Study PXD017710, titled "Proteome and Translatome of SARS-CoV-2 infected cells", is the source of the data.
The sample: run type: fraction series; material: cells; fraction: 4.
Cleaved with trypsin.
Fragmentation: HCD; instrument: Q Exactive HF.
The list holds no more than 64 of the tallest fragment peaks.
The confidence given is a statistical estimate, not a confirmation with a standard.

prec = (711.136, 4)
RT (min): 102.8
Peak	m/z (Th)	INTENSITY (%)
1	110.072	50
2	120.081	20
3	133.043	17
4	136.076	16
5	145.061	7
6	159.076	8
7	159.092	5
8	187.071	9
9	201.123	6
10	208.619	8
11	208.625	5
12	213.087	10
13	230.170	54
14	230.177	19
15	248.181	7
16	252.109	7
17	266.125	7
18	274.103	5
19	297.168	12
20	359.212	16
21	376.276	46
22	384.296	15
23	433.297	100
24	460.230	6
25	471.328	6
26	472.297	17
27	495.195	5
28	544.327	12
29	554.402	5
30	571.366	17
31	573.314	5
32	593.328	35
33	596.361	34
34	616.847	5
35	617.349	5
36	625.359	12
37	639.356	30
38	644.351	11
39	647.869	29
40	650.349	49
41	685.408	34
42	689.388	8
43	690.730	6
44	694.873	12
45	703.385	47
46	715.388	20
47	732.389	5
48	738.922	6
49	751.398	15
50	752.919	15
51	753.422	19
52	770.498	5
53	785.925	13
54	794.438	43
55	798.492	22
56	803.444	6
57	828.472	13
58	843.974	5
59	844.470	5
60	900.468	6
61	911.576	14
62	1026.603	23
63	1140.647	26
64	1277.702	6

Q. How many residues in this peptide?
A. Residue count: 22.

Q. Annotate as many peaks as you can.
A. y1 +K[TMT6plex] 376.276, y2 +G 433.297, y3 +C[Carbamidomethyl] 593.328, y3++ 297.168, y4 +G 650.349, y5 +T 751.398, b1 +[TMT6plex]-E 359.212, b2 +L 472.297, b3 +V 571.366, b4 +N 685.408, b5 +L 798.492, b6 +I 911.576, b7 +D 1026.603, b8 +N 1140.647, b9 +H 1277.702, b9++ 639.356, b10++ +Q 703.385, b11++ +V 752.919, b12++ +T 803.444, y7-H2O++ 460.230, b10-NH3++ 694.873, b12-H2O++ 794.438, b13-H2O++ 843.974, b13-NH3++ 844.470, a5 770.498, internal SG 145.061, internal TG 159.076, internal GE 187.071, internal VT 201.123, internal NH 252.109, internal HQ 266.125, internal SGE 274.103, internal DNHQ 495.195, Imm-H 110.072, Imm-C(cam) 133.043, whole tag 230.170, b11++ isotope 753.422

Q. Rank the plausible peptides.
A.
- [TMT6plex]-ELVNLIDNHQVTVISGETGC[Carbamidomethyl]GK[TMT6plex]: 99%

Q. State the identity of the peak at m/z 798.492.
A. Peak m/z 798.492 -> b5: the first 5 residues (ELVNL), charge 1+.